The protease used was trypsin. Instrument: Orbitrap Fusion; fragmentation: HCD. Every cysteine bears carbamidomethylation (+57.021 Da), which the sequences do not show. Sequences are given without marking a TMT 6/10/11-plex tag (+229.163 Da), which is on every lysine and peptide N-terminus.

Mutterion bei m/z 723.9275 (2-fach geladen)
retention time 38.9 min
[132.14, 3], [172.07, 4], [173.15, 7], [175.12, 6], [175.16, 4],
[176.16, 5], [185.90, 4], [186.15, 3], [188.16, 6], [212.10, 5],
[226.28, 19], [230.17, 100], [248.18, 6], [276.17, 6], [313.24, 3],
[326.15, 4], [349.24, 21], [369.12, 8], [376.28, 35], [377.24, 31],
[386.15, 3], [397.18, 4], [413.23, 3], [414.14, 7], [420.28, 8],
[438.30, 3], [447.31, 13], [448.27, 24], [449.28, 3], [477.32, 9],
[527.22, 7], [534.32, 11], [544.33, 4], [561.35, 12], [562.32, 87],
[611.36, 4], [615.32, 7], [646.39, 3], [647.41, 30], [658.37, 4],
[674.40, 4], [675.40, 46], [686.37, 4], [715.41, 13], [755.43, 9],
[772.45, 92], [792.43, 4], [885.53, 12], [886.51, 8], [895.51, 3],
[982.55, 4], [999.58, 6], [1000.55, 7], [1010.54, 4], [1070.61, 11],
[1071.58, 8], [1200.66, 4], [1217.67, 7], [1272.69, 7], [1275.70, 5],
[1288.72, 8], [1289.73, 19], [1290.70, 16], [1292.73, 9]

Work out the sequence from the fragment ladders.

With m/z 723.9275 and charge 2+, the precursor has a neutral mass of 1445.840 Da.

We read the y series from the C-terminus, starting from water plus a proton (19.018):
y1 376.28: +357.26 = K(+229.16)
y2 447.31: +71.03 = A
y3 561.35: +114.04 = N
y 885.53: +324.18 = a gap of unknown composition
y 999.58: +114.05 = N
y 1070.61: +71.03 = A
From the last y ion up to MH+: 376.24 = F with the terminal +229.16

Series: b; read from: N-terminus; start: a proton (1.007):
b1 377.24: +376.23 = F with the terminal +229.16
b2 448.27: +71.03 = A
b3 562.32: +114.05 = N
b4 675.40: +113.08 = L/I
b5 772.45: +97.05 = P
b6 886.51: +114.06 = N
b7 1000.55: +114.04 = N
b8 1071.58: +71.03 = A
Step from the last b ion to MH+ less water: 357.26 = K(+229.16)

The assignment is FANLPNNAK, and calculation gives its mass as 1445.840 Da. The mass differences alone cannot distinguish L from I.

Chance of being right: 0.99
Peak labels:
internal PN 212.10
cleaved tag 230.17
internal PNN 326.15
a1 349.24
y1 376.28
b1 377.24
internal PNNA 397.18
a2 420.28
y2 447.31
b2 448.27
a3 534.32
y3-NH3 544.33
y3 561.35
b3 562.32
a4 647.41
b4-NH3 658.37
b4 675.40
precursor-NH3++ 715.41
b5-NH3 755.43
b5 772.45
y6 885.53
b6 886.51
y7-NH3 982.55
y7 999.58
b7 1000.55
y8 1070.61
b8 1071.58